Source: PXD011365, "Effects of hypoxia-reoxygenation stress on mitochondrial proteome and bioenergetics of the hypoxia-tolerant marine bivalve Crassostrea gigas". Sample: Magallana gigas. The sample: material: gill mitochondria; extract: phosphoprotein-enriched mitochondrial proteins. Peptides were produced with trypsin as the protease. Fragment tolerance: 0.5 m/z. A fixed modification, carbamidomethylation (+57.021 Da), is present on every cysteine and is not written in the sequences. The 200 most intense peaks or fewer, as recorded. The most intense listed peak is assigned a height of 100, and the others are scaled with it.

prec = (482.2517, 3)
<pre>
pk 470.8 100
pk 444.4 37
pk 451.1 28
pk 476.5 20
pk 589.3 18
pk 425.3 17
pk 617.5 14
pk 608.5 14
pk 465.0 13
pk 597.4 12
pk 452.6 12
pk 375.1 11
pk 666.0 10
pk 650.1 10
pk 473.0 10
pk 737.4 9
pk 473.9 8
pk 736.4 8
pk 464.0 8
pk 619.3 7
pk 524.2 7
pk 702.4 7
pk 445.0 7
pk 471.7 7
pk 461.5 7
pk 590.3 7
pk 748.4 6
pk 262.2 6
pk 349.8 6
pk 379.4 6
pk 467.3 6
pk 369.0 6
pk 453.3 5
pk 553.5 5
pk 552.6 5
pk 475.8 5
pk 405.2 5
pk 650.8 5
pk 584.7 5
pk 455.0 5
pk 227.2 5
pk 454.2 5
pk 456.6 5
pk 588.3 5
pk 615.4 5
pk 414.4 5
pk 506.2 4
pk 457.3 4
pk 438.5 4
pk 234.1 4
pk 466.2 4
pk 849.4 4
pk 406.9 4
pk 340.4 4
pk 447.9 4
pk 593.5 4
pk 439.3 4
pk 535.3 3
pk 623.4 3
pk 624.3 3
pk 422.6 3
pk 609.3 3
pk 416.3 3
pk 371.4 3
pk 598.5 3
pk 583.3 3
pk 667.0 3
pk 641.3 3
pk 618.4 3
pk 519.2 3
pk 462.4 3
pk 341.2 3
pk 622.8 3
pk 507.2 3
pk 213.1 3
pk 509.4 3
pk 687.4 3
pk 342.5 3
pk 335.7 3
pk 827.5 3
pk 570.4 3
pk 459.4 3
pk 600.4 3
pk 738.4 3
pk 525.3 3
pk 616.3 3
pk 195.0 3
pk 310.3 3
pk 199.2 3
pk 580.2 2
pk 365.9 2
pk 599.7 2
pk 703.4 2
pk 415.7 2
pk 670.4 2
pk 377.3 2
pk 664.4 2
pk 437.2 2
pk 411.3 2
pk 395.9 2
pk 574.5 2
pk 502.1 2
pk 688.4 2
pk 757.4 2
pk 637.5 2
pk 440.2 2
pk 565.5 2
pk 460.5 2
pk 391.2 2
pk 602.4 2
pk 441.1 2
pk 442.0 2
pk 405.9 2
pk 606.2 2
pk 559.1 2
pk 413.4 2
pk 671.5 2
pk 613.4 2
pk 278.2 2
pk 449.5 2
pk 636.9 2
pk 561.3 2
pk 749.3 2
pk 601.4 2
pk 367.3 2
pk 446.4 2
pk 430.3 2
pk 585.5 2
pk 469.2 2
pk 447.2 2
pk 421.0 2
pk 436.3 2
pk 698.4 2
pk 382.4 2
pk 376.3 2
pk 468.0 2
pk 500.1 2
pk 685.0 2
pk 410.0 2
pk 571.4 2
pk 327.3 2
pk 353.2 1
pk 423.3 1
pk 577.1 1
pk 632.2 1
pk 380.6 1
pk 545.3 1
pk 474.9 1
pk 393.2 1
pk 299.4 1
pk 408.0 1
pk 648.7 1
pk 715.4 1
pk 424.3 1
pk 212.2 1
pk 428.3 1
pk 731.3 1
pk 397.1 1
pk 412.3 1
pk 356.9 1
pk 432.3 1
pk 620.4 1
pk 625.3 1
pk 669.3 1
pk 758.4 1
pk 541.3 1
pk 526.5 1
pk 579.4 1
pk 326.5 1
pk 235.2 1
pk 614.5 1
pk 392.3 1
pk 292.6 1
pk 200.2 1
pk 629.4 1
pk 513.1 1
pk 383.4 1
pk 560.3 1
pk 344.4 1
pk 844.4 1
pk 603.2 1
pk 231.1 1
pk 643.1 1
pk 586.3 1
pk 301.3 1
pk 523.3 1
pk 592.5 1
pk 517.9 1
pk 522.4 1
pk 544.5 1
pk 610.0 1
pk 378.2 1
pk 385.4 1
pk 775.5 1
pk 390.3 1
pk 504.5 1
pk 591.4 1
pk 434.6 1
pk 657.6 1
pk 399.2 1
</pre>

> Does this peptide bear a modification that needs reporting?
No, there is none to report.

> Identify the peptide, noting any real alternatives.
#1 NPESIFSSLVHSK (prob. 0.99)

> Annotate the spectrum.
234.1 [y2] | 444.4 [y12+++] | 452.6 [y8++] | 476.5 [precursor-H2O+++] | 597.4 [b11-H2O++] | 608.5 [y11-H2O++] | 617.5 [y11++] | 650.1 [b12++] | 666.0 [y12++]

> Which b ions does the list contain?
b12.

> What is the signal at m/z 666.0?
The ion observed at m/z 666.0 is y12++. It represents the last 12 residues (PESIFSSLVHSK), charge 2+.